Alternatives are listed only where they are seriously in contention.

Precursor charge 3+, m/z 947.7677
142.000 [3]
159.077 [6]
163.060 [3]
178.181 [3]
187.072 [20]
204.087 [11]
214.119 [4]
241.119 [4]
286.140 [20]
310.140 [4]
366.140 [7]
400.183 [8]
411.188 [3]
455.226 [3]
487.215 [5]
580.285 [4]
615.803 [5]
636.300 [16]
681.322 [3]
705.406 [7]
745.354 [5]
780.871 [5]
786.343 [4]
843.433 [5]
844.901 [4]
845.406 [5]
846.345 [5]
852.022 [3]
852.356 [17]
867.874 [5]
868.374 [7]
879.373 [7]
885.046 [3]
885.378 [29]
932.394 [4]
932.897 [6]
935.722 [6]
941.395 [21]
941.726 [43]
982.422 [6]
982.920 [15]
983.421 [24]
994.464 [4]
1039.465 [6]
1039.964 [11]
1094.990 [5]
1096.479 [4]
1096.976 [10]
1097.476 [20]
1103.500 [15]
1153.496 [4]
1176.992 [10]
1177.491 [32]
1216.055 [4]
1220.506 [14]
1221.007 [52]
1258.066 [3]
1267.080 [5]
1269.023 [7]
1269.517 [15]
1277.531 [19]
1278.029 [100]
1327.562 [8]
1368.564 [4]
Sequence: NPHVQQAAQNAAMGAAQGAM[+15.9949]NQPQTQY
Confidence in the match: 85%
PTMs: oxidation on M20
Matched intensity: 15%
Bond coverage: 11 of 26
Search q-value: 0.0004
Neutral mass: 2840.281 Da
Peptide ends: one end was not made by the enzyme
Order not fixed by the main ion series: N1-A11, G14-A15, A19-N21, P23-Q24, Q26-Y27
Assigned peaks: 310.14: y2, 411.19: y3, 636.30: y5, 1096.48: y9, 1153.50: y10, 580.29: b11^2, 615.80: b12^2, 681.32: b13^2, 745.35: b15^2, 780.87: b16^2, 844.90: b17^2, 1039.47: b21^2, 1103.50: b22^2, 1216.06: b24^2, 1094.99: b22-NH3^2, 1258.07: b25-NH3^2, 845.41: b17^2+i, 1039.96: b21^2+i

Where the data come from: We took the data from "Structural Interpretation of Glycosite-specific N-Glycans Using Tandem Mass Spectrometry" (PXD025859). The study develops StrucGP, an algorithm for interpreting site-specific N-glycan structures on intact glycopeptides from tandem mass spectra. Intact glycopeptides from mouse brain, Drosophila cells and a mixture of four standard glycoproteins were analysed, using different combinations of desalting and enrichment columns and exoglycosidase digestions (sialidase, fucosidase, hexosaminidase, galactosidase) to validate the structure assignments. Experimental condition: organism: Mus musculus; material: brain; treatment: hexosaminidase. The proteins had been digested by trypsin. Acquired on Orbitrap Fusion Lumos with HCD.